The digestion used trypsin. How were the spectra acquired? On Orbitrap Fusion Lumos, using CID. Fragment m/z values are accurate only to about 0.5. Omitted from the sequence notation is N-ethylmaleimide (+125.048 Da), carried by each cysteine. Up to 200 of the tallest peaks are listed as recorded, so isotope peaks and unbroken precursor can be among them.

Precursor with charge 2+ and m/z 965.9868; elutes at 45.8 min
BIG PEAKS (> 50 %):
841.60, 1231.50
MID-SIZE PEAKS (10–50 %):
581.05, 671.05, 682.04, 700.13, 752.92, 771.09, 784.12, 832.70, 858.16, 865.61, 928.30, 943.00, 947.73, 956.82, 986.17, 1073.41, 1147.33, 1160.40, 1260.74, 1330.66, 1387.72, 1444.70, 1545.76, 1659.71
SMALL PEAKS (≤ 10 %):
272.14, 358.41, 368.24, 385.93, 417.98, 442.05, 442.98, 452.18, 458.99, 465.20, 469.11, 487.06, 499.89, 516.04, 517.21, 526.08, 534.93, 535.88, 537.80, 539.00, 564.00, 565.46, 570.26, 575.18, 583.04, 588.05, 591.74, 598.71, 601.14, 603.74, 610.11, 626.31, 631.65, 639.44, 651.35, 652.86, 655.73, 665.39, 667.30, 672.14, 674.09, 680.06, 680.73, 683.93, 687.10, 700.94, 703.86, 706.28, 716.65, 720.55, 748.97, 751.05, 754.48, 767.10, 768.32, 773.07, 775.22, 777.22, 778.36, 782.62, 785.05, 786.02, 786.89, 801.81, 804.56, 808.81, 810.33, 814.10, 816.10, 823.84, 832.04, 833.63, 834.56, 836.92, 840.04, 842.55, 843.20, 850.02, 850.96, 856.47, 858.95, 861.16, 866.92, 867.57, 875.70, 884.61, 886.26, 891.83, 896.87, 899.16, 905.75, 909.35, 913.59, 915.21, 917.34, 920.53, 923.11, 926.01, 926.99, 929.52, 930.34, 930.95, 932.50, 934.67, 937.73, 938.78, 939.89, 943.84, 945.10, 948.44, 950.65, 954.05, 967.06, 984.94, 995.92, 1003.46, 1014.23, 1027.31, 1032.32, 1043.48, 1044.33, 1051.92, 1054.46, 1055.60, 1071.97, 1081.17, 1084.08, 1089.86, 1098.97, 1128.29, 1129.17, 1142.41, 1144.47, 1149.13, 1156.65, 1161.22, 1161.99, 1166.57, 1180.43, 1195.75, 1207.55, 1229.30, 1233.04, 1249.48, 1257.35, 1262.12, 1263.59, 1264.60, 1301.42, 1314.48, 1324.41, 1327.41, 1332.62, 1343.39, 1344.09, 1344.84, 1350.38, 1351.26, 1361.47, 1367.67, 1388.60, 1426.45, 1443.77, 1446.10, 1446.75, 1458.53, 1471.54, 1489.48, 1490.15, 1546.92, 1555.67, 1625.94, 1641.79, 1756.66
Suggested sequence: TFHTGGVASSSDITQGLPR
How sure: 99%
Calculated monoisotopic mass: 1929.9545 Da | Share of listed intensity explained: 51% | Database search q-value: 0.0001 | Observed mass: 1929.959 Da | Order taken from the database: T1-F2, G16-L17
Fragment matches: 272.14 y(2), 442.05 y(4), 570.26 y(5), 671.05 y(6), 784.12 y(7), 899.16 y(8), 986.17 y(9), 1073.41 y(10), 1160.40 y(11), 581.05 y(11)++, 1231.50 y(12), 1330.66 y(13), 1387.72 y(14), 1444.70 y(15), 1545.76 y(16), 841.60 y(17)++, 385.93 b(3), 487.06 b(4), 601.14 b(6), 700.13 b(7), 771.09 b(8), 858.16 b(9), 1032.32 b(11), 1147.33 b(12), 1361.47 b(14), 1489.48 b(15), 1659.71 b(17), 1756.66 b(18), 832.70 y(17)-H2O++, 469.11 b(4)-H2O, 526.08 b(5)-H2O, 583.04 b(6)-H2O, 682.04 b(7)-H2O, 1471.54 b(15)-H2O, 956.82 precursor-H2O++, 442.98 y(4) isotope, 700.94 b(7) isotope, 785.05 y(7) isotope, 1161.22 y(11) isotope, 1388.60 y(14) isotope, 1546.92 y(16) isotope